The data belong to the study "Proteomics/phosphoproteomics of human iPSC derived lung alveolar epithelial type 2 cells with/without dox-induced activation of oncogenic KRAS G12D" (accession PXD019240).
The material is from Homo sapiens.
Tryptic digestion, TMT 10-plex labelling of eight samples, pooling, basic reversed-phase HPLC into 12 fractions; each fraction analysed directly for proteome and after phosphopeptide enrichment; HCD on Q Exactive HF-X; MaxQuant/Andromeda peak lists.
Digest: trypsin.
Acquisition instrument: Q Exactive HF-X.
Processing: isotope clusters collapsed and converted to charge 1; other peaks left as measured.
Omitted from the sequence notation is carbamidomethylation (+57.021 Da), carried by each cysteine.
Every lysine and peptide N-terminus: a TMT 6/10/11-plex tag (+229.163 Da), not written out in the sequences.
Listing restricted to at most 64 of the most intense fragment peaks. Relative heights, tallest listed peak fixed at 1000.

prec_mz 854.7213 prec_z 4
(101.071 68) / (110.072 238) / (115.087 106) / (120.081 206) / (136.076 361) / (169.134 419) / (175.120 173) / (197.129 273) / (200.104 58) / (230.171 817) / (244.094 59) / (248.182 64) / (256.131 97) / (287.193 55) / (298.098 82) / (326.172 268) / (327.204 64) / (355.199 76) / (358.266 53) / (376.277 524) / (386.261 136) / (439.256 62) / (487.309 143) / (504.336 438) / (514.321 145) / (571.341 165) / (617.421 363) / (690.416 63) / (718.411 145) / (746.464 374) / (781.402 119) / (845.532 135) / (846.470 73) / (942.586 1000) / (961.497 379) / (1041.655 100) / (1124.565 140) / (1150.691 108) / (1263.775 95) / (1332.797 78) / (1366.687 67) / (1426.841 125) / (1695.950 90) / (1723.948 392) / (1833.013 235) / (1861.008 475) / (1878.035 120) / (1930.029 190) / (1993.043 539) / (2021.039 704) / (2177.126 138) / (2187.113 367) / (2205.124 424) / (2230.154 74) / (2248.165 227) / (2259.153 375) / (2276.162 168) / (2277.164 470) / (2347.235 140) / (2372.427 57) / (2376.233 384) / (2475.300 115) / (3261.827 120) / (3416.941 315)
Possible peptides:
1. GVQGFQDYIEKHCPSAVVPVELQK [99%]
Matched intensity: 80%
Bond coverage: 21 of 23
From protein: Constitutive coactivator of PPAR-gamma-like protein 1 (FAM120A, Q9NZB2)
Species: Homo sapiens
Observed mass: 3414.856 Da
Order not fixed by the main ion series: I9-E10, P14-S15
Fragment ions: y1 (376.277), y2 (504.336), y3 (617.421), y4 (746.464), y5 (845.532), y6 (942.586), y7 (1041.655), b1 (287.193), b2 (386.261), b3 (514.321), b4 (571.341), b5 (718.411), b6 (846.470), b7 (961.497), b8 (1124.565), b10 (1366.687), b11 (1723.948), b12 (1861.008), b13 (2021.039), b15 (2205.124), b16 (2276.162), y2-NH3 (487.309), b15-H2O (2187.113), b16-NH3 (2259.153), a2 (358.266), a5 (690.416), a11 (1695.950), a12 (1833.013), a13 (1993.043), a15 (2177.126), a16 (2248.165), int. VP-CO (169.134), int. VP (197.129), int. QD (244.094), int. PSA (256.131), int. HC (298.098), int. PVE (326.172), int. PSAV (355.199), int. PVEL (439.256), immonium Q (101.071), immonium H (110.072), immonium F (120.081), immonium Y (136.076), cleaved tag (230.171)